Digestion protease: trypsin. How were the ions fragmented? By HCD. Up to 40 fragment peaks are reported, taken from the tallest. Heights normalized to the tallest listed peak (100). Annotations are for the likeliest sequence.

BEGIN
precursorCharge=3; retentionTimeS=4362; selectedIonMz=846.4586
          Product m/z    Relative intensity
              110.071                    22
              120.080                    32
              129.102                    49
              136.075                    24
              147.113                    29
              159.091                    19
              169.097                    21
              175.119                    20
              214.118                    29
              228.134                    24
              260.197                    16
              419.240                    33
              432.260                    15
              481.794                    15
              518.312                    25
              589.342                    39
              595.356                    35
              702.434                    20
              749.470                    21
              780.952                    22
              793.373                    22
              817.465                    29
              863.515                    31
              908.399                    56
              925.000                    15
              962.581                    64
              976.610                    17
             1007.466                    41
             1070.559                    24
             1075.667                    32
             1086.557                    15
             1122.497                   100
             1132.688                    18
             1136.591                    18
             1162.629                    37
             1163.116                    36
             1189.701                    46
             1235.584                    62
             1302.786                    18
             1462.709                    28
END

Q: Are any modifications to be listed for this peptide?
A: No modifications to list.

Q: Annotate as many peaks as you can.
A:
147.11 y1
260.20 y2
793.37 y7
908.40 y8
1007.47 y9
1122.50 y10
1235.58 y11
1462.71 y14
1162.63 y22^2
214.12 b2
863.52 b8
432.26 b8^2
962.58 b9
481.79 b9^2
1075.67 b10
1132.69 b11
1189.70 b12
595.36 b12^2
1302.79 b13
129.10 y1-H2O
228.13 IGG internal

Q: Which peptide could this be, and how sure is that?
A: VNPSRLPVVIGGLLDVDCSEDVIK - high

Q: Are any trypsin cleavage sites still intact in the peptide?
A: Cleavage was missed after R5, for a total of 1.

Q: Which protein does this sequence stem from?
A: Clathrin heavy chain 1 (CLTC, Q00610, Homo sapiens), residues 807 to 830 (shared; other genes: 2).